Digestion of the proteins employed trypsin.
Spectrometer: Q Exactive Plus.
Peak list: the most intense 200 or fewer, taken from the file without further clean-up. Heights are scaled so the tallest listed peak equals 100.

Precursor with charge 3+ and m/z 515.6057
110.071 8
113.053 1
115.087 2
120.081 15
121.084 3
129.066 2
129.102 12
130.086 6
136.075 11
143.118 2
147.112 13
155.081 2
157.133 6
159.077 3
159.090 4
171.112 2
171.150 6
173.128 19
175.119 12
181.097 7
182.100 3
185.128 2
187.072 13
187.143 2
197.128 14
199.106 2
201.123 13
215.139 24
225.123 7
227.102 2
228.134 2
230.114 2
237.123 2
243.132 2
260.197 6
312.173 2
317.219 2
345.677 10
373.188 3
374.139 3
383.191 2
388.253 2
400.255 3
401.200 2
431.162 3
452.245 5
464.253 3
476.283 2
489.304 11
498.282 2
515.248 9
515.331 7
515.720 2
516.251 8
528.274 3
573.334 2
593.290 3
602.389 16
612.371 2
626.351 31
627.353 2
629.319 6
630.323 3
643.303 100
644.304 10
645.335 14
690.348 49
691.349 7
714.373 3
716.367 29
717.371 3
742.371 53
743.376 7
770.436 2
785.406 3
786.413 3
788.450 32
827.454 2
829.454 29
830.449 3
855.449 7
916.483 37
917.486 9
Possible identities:
  RLEEDVLPEM[+15.9949]GIK	confident, 99%
PTMs: oxidation on M10
Theoretical neutral mass: 1543.7916 Da
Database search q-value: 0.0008
Neutral mass: 1543.795 Da
Order not fixed by the main ion series: R1-E4
Annotation:
ion	m/z
y1	147.112
y2	260.197
y3	317.219
y4	464.253
y5	593.290
y6	690.348
y6++	345.677
b4	528.274
b5	643.303
b6	742.371
b7	855.449
y1-H2O	129.102
y1-NH3	130.086
y4-CH4SO	400.255
y6-CH4SO	626.351
a6	714.373
a7	827.454
int. PEM[+15.9949]	374.139
int. PEM[+15.9949]G	431.162
y6-CH4SO 13C	627.353
b5 13C	644.304
y6 13C	691.349
b6 13C	743.376